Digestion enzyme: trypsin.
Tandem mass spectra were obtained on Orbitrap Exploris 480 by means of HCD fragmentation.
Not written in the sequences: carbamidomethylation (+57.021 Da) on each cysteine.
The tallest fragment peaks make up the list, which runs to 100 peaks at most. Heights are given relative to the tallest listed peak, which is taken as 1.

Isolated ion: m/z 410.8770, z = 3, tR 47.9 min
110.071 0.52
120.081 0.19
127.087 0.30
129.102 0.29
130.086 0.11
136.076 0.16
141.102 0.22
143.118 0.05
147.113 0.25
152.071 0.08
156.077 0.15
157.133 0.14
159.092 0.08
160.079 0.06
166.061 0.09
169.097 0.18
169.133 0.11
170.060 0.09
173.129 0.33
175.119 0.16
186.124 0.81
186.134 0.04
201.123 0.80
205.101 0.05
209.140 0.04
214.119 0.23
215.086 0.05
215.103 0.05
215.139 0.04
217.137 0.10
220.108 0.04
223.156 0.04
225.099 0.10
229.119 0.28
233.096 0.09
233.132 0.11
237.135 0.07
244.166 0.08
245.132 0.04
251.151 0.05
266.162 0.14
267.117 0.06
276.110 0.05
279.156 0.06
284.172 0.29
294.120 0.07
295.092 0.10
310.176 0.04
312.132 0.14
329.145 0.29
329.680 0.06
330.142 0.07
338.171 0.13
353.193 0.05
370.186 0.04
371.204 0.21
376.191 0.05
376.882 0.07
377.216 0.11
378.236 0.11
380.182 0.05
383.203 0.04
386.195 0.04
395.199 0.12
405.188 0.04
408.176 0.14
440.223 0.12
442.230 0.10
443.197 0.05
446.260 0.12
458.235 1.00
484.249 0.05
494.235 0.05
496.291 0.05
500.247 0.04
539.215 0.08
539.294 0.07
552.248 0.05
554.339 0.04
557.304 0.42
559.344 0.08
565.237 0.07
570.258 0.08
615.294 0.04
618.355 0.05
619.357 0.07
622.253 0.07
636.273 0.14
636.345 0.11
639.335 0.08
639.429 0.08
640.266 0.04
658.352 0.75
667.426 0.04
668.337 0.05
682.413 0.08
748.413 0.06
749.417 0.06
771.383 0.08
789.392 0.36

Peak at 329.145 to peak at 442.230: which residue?
The gap equals 113.085 and corresponds to leucine or isoleucine (L/I), which has a residue mass of 113.084.

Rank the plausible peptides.
#1 NVDLMTVSSHK | confident

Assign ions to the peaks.
110.071 H immonium, 129.102 y1-H2O+, 130.086 y1-NH3+, 147.113 y1+, 173.129 internal TV-CO, 186.124 a2+, 201.123 internal TV, 205.101 internal MT-CO, 214.119 b2+, 215.086 internal MT-H2O, 215.103 internal VD, 217.137 internal LM-CO, 225.099 internal SH, 229.119 internal DL, 233.096 internal MT, 245.132 internal LM, 266.162 y2-H2O+, 279.156 y5++, 284.172 y2+, 294.120 internal SSH-H2O, 312.132 internal SSH, 329.145 b3+, 329.680 y6++, 353.193 y3-H2O+, 371.204 y3+, 386.195 y7-H2O++, 395.199 y7++, 440.223 y4-H2O+, 442.230 b4+, 458.235 y4+, 500.247 y9-H2O++, 539.294 y5-H2O+, 557.304 y5+, 658.352 y6+, 771.383 y7-H2O+, 789.392 y7+